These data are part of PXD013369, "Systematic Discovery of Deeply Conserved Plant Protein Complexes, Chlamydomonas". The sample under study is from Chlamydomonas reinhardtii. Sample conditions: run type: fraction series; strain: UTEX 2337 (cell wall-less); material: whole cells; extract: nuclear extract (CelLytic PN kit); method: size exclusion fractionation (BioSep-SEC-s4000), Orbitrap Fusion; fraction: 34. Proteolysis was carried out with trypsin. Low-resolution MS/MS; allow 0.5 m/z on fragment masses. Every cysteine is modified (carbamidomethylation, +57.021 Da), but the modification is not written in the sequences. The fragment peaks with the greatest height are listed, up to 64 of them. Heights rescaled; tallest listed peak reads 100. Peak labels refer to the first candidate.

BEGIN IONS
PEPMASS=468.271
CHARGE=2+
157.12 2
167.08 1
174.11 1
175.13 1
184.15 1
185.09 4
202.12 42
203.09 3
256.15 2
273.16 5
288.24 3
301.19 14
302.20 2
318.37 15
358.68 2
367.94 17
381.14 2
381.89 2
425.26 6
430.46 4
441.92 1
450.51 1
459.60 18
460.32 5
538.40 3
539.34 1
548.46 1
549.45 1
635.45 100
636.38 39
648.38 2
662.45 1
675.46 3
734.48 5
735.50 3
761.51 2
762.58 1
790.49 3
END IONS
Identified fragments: 175.13 y1 +R, 288.24 y2 +L, 425.26 y3 +H, 538.40 y4 +L, 635.45 y5 +P, 318.37 y5(2+), 734.48 y6 +V, 367.94 y6(2+), 202.12 b2 +SN, 301.19 b3 +V, 648.38 b6 +PLH, 761.51 b7 +L, 157.12 y1-H2O, 184.15 b2-H2O, 185.09 b2-NH3, 381.14 b4-NH3, 273.16 a3, 459.60 prec-H2O(2+), 539.34 y4+i, 636.38 y5+i, 735.50 y6+i, 762.58 b7+i
Possible identities:
1) SNVPLHLR, confident, 99%
Modified residues: none | Elemental formula: C41H70N14O11 | Theoretical neutral mass: 934.5348 Da